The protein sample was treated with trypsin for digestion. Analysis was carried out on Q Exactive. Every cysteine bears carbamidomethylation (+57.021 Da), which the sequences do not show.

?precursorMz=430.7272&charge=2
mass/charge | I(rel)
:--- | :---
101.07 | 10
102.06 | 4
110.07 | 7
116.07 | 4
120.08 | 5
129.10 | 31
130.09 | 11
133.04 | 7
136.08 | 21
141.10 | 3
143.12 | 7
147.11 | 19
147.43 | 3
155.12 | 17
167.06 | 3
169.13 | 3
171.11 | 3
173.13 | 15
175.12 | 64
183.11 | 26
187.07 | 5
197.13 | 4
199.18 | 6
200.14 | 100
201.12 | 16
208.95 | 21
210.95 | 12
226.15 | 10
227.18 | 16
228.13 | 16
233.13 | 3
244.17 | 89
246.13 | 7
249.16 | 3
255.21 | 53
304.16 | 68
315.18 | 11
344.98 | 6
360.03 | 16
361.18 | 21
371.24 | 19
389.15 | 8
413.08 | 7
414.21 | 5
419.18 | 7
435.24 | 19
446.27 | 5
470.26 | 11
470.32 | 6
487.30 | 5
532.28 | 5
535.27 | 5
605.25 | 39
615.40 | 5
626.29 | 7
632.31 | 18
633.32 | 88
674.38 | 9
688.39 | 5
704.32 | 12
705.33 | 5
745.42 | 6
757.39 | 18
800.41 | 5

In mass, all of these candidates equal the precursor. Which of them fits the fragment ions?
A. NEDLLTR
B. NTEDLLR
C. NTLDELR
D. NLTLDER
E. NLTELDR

D, NLTLDER. Matched b and y ions per candidate: 1 for A, 1 for B, 2 for C, 6 for D and 4 for E.

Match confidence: 0.90
Annotated peaks: 102.06: immonium E | 175.12: y1 | 200.14: a2 | 228.13: b2 | 304.16: y2 | 419.18: y3 | 532.28: y4 | 633.32: y5